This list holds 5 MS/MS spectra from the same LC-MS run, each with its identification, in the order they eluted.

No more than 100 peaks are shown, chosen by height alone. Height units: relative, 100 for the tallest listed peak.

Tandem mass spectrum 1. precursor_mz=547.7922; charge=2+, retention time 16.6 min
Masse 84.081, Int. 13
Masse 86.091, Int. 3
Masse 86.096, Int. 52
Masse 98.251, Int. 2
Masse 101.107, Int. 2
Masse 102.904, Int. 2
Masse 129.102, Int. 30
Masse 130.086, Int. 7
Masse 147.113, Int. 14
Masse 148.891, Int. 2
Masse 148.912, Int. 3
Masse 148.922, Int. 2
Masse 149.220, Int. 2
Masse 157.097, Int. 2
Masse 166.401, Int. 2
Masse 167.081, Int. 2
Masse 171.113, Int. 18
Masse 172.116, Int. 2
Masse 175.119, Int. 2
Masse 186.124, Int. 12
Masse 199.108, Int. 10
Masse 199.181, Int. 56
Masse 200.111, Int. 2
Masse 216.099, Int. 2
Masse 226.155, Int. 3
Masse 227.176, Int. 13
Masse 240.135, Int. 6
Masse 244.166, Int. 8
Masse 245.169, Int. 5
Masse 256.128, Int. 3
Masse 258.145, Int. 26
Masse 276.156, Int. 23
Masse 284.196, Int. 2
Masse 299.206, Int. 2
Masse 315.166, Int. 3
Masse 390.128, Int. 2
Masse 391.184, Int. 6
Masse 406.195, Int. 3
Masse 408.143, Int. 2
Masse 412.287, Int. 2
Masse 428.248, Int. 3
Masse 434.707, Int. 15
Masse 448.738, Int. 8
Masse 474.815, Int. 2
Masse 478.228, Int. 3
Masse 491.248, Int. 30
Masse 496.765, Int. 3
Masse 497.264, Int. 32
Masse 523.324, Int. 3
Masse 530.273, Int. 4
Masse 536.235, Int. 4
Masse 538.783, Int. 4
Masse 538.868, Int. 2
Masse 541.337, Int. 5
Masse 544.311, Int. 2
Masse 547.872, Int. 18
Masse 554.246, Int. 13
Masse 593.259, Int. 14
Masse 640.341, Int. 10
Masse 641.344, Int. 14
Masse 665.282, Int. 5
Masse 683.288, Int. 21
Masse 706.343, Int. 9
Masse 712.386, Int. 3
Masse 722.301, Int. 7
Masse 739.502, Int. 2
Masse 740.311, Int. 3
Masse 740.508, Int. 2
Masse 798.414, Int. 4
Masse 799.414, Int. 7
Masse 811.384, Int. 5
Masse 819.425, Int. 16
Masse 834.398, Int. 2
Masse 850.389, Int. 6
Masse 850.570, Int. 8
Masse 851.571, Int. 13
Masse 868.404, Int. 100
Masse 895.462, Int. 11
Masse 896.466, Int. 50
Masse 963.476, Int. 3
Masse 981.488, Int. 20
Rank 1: LLGKEYDEK
Assignment confidence: 99%
Next best: none in contention
Elemental formula: C49H79N11O17
Backbone bonds with an ion: 8 of 8
Protein: Prohibitin (TGME49_233100, A0A125YWW4)
Peak assignments: 868.40 is y7 | 199.18 is a2 | 86.10 is imm(L/I) | 491.25 is y8(2+) | 129.10 is y1-H2O | 258.15 is y2-H2O | 276.16 is y2 | 683.29 is y5 | 981.49 is y8 | 171.11 is int(LG) | 819.43 is b7 | 434.71 is y7(2+) | 147.11 is y1 | 227.18 is b2 | 554.25 is y4 | 84.08 is imm(K-NH3) | 186.12 is int(GK) | 130.09 is y1-NH3 | 850.39 is y7-H2O | 391.18 is y3 | 665.28 is y5-H2O | 541.34 is b5 | 811.38 is y6 | 538.78 is precursor-H2O(2+) | 536.24 is y4-H2O | 406.20 is y6(2+) | 523.32 is b5-H2O | 478.23 is int(GKEY) | 428.25 is int(LGKE) | 963.48 is y8-H2O | 315.17 is int(GKE) | 299.21 is int(LGK) | 172.12 is int(LG) iso1 | 284.20 is b3 | 408.14 is int(EYD) | 390.13 is int(EYD-H2O) | 101.11 is imm(K)

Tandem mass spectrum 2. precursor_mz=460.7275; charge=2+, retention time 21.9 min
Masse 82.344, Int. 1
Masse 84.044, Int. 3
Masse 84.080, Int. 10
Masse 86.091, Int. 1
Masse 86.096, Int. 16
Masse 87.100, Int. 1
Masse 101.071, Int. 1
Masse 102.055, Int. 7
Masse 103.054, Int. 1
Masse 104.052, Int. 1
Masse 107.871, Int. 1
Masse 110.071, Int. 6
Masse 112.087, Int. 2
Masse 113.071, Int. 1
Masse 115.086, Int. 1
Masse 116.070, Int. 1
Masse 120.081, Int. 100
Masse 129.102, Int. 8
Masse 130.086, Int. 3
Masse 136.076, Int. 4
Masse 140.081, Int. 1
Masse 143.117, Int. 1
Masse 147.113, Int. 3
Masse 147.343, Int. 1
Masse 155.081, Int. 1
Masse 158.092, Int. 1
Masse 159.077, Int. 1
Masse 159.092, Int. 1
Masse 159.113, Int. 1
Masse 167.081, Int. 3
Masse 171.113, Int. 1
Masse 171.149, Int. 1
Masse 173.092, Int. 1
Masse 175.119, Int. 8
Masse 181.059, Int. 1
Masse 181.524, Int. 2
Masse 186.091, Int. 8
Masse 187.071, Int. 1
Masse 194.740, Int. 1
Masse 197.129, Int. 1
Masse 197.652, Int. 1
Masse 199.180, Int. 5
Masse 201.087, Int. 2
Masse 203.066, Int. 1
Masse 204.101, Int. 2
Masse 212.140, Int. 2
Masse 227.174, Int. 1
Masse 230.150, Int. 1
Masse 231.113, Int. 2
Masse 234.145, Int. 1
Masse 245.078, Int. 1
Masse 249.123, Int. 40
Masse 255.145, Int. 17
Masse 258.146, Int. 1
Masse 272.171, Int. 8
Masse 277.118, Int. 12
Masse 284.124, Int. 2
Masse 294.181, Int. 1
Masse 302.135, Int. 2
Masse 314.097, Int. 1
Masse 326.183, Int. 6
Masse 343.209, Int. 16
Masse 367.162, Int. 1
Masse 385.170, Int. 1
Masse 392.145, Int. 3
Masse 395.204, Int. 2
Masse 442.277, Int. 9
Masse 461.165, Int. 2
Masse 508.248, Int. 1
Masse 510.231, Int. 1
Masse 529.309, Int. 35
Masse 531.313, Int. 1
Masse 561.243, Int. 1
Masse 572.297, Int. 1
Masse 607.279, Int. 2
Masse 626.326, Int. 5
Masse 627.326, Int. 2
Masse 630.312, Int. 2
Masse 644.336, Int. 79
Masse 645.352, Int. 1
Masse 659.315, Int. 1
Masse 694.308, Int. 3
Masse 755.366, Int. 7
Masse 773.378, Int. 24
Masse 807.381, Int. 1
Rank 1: FEDSVAPR
Assignment confidence: 99%
Next best: none in contention
Elemental formula: C40H61N11O14
Backbone bonds with an ion: 7 of 7
Protein: Corepressor complex CRC230 (CRC230, S8EVD3)
Peak assignments: 120.08 is imm(F) | 644.34 is y6 | 249.12 is a2 | 529.31 is y5 | 773.38 is y7 | 255.15 is y2-NH3 | 343.21 is y3 | 277.12 is b2 | 442.28 is y4 | 175.12 is y1 | 272.17 is y2 | 755.37 is y7-H2O | 102.06 is imm(E) | 326.18 is y3-NH3 | 626.33 is y6-H2O | 392.15 is b3 | 84.04 is imm(E-H2O) | 627.33 is y6-H2O iso1 | 302.14 is int(DSV) | 284.12 is int(DSV-H2O) | 112.09 is imm(R-NH3) | 143.12 is int(VA-CO) | 245.08 is int(ED) | 203.07 is int(DS) | 158.09 is y1-NH3 | 258.15 is int(SVA) | 171.11 is int(VA)

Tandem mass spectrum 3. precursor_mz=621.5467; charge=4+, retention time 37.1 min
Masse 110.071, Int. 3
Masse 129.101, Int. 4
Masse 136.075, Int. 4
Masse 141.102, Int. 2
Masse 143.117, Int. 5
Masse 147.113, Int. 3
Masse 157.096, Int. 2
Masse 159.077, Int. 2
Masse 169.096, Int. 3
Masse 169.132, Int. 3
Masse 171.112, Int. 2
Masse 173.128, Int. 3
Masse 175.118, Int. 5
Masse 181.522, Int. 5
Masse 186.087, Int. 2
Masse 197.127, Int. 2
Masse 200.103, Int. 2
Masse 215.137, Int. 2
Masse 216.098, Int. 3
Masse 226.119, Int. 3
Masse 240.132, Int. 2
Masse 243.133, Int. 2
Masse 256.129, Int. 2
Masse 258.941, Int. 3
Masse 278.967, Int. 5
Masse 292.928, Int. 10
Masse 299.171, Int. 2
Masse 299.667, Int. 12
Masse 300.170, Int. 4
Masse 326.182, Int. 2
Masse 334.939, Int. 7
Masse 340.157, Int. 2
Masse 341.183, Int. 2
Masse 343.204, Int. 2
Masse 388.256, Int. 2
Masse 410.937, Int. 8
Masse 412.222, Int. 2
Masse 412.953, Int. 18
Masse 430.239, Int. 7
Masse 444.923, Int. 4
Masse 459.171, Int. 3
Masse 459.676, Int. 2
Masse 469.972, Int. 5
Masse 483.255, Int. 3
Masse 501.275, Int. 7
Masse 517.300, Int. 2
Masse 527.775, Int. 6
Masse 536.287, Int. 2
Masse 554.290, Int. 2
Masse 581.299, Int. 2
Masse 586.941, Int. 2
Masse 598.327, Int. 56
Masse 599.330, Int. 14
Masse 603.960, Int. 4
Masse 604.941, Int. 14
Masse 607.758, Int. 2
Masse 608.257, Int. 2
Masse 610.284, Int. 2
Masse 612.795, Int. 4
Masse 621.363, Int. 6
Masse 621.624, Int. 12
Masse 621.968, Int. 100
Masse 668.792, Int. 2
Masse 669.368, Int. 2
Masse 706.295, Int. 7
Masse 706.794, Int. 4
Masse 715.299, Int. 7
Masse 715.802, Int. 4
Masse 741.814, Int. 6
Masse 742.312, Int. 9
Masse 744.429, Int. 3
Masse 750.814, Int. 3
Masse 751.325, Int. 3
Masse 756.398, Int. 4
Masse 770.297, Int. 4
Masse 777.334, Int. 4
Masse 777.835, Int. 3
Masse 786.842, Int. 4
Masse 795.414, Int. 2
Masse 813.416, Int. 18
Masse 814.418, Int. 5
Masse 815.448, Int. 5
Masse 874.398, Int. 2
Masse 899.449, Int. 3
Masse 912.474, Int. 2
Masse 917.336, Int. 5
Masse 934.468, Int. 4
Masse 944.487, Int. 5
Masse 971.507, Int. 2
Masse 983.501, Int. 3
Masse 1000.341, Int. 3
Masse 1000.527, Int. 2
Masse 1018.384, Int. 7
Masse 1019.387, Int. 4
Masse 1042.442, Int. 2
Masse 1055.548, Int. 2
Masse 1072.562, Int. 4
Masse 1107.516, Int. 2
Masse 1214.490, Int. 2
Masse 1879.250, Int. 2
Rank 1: SDQHSSGAM[Oxidation]TPVSAGAAVGSAPASPAR
Assignment confidence: 99%
Next best: none in contention
Elemental formula: C100H163N33O39S
Backbone bonds with an ion: 14 of 26
Protein: Alveolin domain containing intermediate filament IMC4 (ALV4, A0A125YPZ0)
Peak assignments: 598.33 is y6 | 813.42 is y9 | 599.33 is y6 iso1 | 299.67 is y6(2+) | 742.31 is b16-NH3(2+) | 715.30 is b15(2+) | 501.28 is y5 | 1018.38 is b10 | 430.24 is y4 | 706.30 is b15-H2O(2+) | 741.81 is b16-H2O(2+) | 143.12 is int(AV-CO) | 175.12 is y1 | 917.34 is b9 | 814.42 is y9 iso1 | 706.79 is b15-H2O(2+) iso1 | 715.80 is b15(2+) iso1 | 770.30 is b8 | 129.10 is int(VG-CO) | 300.17 is y6(2+) iso1 | 1019.39 is b10 iso1 | 756.40 is y8 | 777.33 is b17-H2O(2+) | 169.13 is int(PV-CO) | 169.10 is int(AP) | 483.26 is y11-H2O(2+) | 750.81 is b16(2+) | 777.84 is b17-H2O(2+) iso1 | 110.07 is imm(H) | 459.17 is b9(2+) | 216.10 is int(SGA) | 669.37 is y7 | 581.30 is y6-NH3 | 299.17 is int(GAAV) | 197.13 is int(PV) | 141.10 is int(AP-CO) | 256.13 is int(SAP) | 608.26 is b12(2+) iso1 | 326.18 is y3-NH3 | 200.10 is int(AGA) | 607.76 is b12(2+) | 343.20 is y3 | 171.11 is int(AV) | 157.10 is int(VG) | 240.13 is int(APA) | 459.68 is b9(2+) iso1 | 159.08 is int(SA)

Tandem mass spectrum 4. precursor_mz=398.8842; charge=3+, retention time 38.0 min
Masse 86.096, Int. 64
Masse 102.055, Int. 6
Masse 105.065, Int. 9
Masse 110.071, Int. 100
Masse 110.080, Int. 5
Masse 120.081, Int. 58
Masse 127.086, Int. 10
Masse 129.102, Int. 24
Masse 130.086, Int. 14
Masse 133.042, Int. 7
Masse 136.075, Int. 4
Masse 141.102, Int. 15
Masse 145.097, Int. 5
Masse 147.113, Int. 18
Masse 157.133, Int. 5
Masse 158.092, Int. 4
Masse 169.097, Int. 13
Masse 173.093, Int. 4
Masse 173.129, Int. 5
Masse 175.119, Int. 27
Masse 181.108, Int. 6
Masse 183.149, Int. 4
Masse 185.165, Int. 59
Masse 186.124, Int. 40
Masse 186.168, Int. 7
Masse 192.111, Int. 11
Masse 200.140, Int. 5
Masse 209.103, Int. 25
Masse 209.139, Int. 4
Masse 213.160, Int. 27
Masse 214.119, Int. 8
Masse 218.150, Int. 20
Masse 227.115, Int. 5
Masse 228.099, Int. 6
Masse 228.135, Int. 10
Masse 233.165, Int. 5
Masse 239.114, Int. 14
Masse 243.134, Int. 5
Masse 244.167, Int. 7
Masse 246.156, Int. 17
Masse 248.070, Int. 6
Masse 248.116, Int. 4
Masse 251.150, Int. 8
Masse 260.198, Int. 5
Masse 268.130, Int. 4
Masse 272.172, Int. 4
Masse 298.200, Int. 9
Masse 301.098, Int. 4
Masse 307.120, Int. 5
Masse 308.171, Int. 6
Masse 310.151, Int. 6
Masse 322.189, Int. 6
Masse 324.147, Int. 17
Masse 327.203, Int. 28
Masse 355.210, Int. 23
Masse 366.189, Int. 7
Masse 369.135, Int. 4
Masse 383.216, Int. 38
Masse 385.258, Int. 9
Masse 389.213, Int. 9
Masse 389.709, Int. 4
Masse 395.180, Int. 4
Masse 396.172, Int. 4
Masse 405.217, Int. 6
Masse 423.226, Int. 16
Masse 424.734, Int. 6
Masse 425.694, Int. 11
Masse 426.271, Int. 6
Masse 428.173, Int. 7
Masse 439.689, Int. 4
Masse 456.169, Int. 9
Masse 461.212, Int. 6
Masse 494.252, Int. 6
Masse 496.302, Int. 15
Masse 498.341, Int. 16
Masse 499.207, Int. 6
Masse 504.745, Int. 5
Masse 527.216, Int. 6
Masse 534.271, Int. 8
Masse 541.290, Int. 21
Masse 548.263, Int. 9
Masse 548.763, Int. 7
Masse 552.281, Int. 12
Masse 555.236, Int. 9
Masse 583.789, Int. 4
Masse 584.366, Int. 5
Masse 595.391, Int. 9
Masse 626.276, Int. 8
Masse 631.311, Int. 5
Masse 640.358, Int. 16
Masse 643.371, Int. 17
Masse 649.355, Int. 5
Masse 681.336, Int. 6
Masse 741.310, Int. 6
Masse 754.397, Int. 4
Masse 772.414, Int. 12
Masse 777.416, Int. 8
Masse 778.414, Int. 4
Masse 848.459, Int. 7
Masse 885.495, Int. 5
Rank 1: HTALEFLHAR
Assignment confidence: 99%
Next best: none in contention
Elemental formula: C54H83N17O14
Backbone bonds with an ion: 8 of 9
Protein: Non-specific serine/threonine protein kinase (TGME49_268370, S8F440)
Peak assignments: 110.07 is imm(H) | 86.10 is imm(L/I) | 120.08 is imm(F) | 383.22 is y3 | 175.12 is y1 | 643.37 is y5 | 246.16 is y2 | 496.30 is y4 | 239.11 is b2 | 552.28 is b5 | 772.41 is y6 | 192.11 is y3(2+) | 534.27 is b5-H2O | 366.19 is y3-NH3 | 102.06 is imm(E) | 322.19 is y5(2+) | 310.15 is b3 | 681.34 is b6-H2O | 885.50 is y7 | 158.09 is y1-NH3 | 754.40 is y6-H2O

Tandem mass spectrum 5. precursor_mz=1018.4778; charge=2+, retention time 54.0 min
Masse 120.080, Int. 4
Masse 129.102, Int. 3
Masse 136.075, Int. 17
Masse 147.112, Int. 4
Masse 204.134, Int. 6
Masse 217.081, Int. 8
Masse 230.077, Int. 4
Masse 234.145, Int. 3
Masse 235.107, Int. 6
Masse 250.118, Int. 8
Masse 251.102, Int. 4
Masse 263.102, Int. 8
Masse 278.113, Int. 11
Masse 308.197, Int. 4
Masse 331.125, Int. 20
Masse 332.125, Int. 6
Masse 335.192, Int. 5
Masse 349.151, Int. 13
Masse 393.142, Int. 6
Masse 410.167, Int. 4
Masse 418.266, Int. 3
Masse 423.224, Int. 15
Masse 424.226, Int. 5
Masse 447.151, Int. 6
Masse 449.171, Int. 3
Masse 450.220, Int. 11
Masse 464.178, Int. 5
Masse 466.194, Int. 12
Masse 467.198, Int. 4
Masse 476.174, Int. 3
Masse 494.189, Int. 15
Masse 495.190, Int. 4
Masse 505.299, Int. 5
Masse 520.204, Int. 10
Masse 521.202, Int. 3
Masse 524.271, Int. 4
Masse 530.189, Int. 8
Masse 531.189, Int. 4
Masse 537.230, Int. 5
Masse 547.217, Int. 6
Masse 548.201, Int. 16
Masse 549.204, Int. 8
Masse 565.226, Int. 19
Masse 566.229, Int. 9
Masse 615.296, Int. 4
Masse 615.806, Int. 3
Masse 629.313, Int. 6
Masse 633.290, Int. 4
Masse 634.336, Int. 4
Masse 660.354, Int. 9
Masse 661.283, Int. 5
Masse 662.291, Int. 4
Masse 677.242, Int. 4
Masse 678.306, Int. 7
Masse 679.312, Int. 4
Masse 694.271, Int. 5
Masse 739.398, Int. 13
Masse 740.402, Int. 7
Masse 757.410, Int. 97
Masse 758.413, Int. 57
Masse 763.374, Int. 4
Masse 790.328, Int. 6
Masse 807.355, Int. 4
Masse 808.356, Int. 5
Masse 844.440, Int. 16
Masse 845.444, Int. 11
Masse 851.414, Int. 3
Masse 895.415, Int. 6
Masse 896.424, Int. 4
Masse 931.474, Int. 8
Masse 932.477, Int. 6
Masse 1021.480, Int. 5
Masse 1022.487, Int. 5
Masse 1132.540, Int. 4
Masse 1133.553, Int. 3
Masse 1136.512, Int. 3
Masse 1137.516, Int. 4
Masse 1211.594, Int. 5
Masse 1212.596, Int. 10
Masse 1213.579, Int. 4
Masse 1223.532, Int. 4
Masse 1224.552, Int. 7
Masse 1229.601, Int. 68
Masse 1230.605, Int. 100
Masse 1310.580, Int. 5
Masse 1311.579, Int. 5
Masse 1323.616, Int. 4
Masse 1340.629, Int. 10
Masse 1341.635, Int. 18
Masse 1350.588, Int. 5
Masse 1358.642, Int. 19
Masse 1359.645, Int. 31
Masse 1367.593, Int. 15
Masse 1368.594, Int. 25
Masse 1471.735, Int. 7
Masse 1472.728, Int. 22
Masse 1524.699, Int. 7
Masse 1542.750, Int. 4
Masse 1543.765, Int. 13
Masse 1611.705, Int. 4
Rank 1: TDNYAIEPNSSSPPIDTSK
Assignment confidence: 99%
Next best: none in contention
Elemental formula: C86H134N22O35
Backbone bonds with an ion: 15 of 18
Protein: rRNA pseudouridine synthase (TGME49_214210, A0A125YRK1)
Peak assignments: 1230.61 is y12 iso1 | 757.41 is y7 | 1229.60 is y12 | 758.41 is y7 iso1 | 331.13 is b3 | 565.23 is b5 | 1358.64 is y13 | 136.08 is imm(Y) | 548.20 is b5-NH3 | 844.44 is y8 | 494.19 is b4 | 423.22 is int(PPID) | 349.15 is int(NYA) | 739.40 is y7-H2O | 466.19 is a4 | 450.22 is y4 | 845.44 is y8 iso1 | 278.11 is int(NY) | 1340.63 is y13-H2O | 660.35 is y6 | 566.23 is b5 iso1 | 931.47 is y9 | 217.08 is b2 | 250.12 is int(NY-CO) | 549.20 is b5-NH3 iso1 | 740.40 is y7-H2O iso1 | 1471.74 is y14 | 678.31 is b6 | 547.22 is b5-H2O | 235.11 is int(YA) | 790.33 is b7-NH3 | 332.13 is b3 iso1 | 393.14 is int(DNY) | 932.48 is y9 iso1 | 661.28 is b6-NH3 | 1211.59 is y12-H2O | 464.18 is int(DNYA) | 537.23 is a5 | 424.23 is int(PPID) iso1 | 335.19 is y3 | 1132.54 is y11 | 679.31 is b6 iso1 | 1542.75 is y15 | 230.08 is int(DN) | 763.37 is y15-NH3(2+) | 524.27 is int(PPIDT) | 495.19 is b4 iso1 | 662.29 is b6-NH3 iso1 | 147.11 is y1 | 807.36 is b7 | 467.20 is a4 iso1 | 615.30 is y12(2+) | 308.20 is int(PPI) | 129.10 is y1-H2O | 234.15 is y2 | 476.17 is b4-H2O

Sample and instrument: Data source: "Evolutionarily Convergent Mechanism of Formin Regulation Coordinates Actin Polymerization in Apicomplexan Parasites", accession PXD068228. Species: Toxoplasma gondii ME49. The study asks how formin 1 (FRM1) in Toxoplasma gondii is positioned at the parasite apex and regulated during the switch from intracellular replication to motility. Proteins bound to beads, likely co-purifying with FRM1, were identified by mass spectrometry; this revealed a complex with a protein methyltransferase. Sample conditions: strain: ME49; extract: in-gel tryptic digest. Protease for the digest: trypsin. Measured on Orbitrap Eclipse.